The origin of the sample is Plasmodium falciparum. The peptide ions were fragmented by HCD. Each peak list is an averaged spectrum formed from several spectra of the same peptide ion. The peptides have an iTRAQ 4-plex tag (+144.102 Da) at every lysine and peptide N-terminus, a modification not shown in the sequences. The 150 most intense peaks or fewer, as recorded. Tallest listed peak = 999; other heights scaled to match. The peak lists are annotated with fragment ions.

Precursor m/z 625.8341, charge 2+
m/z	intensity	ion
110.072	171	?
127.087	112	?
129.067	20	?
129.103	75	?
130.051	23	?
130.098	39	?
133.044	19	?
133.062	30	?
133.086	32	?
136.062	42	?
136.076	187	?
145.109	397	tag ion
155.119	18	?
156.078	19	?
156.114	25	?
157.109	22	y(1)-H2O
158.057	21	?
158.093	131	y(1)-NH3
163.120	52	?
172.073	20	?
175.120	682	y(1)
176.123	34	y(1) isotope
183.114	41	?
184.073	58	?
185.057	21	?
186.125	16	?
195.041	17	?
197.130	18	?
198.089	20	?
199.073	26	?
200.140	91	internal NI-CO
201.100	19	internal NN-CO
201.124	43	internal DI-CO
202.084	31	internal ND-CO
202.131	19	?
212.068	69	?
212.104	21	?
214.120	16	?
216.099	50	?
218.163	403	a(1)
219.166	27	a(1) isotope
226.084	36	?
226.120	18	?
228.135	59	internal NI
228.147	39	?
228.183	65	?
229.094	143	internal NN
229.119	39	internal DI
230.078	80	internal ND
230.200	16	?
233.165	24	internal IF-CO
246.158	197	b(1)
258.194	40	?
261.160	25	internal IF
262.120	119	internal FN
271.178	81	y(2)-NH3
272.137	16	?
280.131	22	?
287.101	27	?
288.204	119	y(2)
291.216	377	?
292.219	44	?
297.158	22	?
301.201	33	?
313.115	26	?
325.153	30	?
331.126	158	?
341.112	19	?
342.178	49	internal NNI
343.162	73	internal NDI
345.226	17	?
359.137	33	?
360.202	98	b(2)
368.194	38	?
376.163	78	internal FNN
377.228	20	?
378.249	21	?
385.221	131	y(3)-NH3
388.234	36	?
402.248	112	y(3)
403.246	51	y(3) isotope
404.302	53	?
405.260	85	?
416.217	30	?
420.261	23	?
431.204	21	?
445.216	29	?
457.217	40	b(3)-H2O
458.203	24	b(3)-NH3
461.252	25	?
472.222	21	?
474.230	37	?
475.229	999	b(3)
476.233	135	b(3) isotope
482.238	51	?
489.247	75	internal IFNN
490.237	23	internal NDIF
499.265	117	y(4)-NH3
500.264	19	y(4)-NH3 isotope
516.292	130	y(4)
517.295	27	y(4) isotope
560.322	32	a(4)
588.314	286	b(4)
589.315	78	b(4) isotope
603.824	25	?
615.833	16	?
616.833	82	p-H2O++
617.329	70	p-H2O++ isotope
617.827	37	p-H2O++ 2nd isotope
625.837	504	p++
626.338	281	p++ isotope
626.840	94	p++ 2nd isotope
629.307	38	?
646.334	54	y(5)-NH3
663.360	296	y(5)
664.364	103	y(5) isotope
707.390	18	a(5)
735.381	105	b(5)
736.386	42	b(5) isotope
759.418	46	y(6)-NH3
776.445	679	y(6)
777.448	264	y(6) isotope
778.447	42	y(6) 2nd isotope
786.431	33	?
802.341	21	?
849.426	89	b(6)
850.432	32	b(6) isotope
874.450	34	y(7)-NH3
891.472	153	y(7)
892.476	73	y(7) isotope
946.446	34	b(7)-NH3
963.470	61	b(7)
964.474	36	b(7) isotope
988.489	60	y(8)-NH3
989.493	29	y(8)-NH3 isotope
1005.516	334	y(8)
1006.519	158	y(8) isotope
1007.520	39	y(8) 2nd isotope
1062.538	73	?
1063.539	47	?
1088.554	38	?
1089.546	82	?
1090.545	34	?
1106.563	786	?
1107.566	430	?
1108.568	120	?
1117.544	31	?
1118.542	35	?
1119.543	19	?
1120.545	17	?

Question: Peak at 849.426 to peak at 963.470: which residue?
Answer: The observed gap, 114.044, agrees with the residue mass of asparagine (N), 114.043.

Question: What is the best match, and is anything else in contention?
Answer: TNDIFNNIR
Estimated probability: 99%
Could also be: n/a